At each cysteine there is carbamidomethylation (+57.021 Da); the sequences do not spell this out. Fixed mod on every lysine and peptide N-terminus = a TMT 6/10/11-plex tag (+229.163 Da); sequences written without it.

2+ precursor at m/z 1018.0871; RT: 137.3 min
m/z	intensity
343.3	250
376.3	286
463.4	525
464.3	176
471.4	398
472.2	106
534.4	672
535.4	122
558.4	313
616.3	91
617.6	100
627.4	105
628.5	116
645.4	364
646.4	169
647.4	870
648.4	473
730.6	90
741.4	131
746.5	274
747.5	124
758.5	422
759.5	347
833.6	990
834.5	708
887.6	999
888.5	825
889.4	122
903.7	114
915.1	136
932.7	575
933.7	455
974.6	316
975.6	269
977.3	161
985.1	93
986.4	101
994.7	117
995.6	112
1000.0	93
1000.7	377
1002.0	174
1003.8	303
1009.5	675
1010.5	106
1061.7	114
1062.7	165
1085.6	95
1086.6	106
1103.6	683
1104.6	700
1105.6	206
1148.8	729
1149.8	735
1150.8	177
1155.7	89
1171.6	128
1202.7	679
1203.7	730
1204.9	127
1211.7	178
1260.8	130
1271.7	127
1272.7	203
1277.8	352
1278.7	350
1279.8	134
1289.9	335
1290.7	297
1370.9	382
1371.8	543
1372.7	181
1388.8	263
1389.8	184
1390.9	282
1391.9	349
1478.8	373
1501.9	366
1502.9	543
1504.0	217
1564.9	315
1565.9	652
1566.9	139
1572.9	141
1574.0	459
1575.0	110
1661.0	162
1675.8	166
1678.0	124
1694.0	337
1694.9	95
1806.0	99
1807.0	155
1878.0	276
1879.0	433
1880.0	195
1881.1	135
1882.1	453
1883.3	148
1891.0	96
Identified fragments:
b1 343.3
y1 376.3
y2 463.4
y2 M+1 464.3
b2 471.4
b2 M+1 472.2
y3 534.4
y3 M+1 535.4
b3 558.4
b4-18 627.4
b4-17 628.5
b4 645.4
b4 M+1 646.4
y4 647.4
y4 M+1 648.4
a5 730.6
b5-17 741.4
y5 746.5
y5 M+1 747.5
b5 758.5
y6 833.6
b6 887.6
y7 932.7
b7 974.6
y8 1061.7
b8-18 1085.6
b8-17 1086.6
b8 1103.6
y9 1148.8
b9 1202.7
y10-17 1260.8
b10-18 1271.7
b10-17 1272.7
y10 1277.8
y10 M+1 1278.7
b10 1289.9
b10 M+1 1290.7
b11-17 1371.8
b11-17 M+1 1372.7
b11 1388.8
b11 M+1 1389.8
y11 1390.9
b12 1501.9
y13 1564.9
b13 1572.9
Sequences that fit:
1. LQSSLESEVSVLASK: 99%
Mods: only the fixed ones; Precursor mass error: -0.9 ppm; Share of listed intensity explained: 51%; Bond coverage: 14 of 14; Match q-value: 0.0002; Neutral mass: 2034.160 Da

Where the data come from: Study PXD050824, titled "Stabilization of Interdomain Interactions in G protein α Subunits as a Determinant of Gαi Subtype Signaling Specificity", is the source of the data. Origin (species): Homo sapiens. The enzyme used for digestion was trypsin. Note that the data were acquired on Orbitrap Fusion with CID fragmentation. Fragment tolerance: 0.5 m/z.